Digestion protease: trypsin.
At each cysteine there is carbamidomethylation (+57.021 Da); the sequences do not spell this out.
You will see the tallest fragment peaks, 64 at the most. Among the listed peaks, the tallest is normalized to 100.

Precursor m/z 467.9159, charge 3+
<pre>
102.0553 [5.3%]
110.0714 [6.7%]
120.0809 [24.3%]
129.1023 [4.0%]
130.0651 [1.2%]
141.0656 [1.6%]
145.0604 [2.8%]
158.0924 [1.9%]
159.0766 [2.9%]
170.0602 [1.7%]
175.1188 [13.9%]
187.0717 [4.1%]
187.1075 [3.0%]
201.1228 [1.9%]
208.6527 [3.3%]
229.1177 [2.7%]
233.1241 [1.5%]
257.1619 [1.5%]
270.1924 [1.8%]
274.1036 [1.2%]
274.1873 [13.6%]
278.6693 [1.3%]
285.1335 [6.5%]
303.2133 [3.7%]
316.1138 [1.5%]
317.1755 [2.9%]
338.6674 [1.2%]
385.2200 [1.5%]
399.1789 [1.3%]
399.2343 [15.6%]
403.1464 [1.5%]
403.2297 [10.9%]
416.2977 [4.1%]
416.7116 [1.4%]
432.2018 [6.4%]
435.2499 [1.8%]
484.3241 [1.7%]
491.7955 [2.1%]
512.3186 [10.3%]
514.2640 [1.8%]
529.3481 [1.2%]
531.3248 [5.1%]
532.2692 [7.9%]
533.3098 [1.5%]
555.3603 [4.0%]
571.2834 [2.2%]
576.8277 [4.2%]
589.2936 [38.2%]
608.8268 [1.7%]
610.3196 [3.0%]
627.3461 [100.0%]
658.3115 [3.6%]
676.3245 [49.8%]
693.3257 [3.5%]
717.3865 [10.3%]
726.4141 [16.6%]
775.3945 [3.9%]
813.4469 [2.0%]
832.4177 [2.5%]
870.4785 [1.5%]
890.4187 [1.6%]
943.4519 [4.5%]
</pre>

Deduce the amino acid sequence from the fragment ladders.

The precursor m/z of 467.9159 at charge 3+ translates to a neutral mass of 1400.726 Da.

y ions, from the C-terminus, starting at water plus a proton (19.018):
y1 175.1188: +156.1010 = R
y2 274.1873: +99.0685 = V
y3 403.2297: +129.0424 = E
y4 532.2692: +129.0395 = E
y5 589.2936: +57.0244 = G
y6 676.3245: +87.0309 = S
y7 775.3945: +99.0700 = V
y8 890.4187: +115.0242 = D
Between the last y ion and the whole peptide (MH+): 511.31 = an unresolved gap

b-ion ladder, read starting at the N-terminus, from a single proton (1.007):
b2 270.1924: +269.1851 = a gap that could be L/I + R
b3 399.2343: +129.0419 = E
b4 512.3186: +113.0843 = L/I
b5 627.3461: +115.0275 = D
b6 726.4141: +99.0680 = V
b7 813.4469: +87.0328 = S

These steps get as far as {269.1851}ELDVSGEEVR, leaving the gaps open. L is written for L/I.

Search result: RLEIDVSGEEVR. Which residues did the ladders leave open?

The gap of 269.1851 is RL, calculated 269.185.
Total: 1400.726 Da calculated, 1400.726 Da from the precursor.

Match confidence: confident
Labelled peaks: 175.1188 (y1), 274.1873 (y2), 403.2297 (y3), 532.2692 (y4), 589.2936 (y5), 676.3245 (y6), 338.6674 (y6++), 775.3945 (y7), 890.4187 (y8), 270.1924 (b2), 399.2343 (b3), 512.3186 (b4), 627.3461 (b5), 726.4141 (b6), 813.4469 (b7), 158.0924 (y1-NH3), 257.1619 (y2-NH3), 385.2200 (y3-H2O), 514.2640 (y4-H2O), 571.2834 (y5-H2O), 658.3115 (y6-H2O), 610.3196 (b5-NH3), 484.3241 (a4), 145.0604 (internal-SG), 159.0766 (internal-GE-CO), 187.0717 (internal-GE), 187.1075 (internal-VS), 201.1228 (internal-ID-CO), 229.1177 (internal-ID), 274.1036 (internal-SGE), 316.1138 (internal-GEE), 403.1464 (internal-SGEE), 102.0553 (Imm-E)
Likely interfering peptide: FFHFNTNQDGEDLKR [z=4] - 303.2133 (y2), 416.2977 (y3), 432.2018 (b3), 531.3248 (y4), 717.3865 (y6), 832.4177 (y7)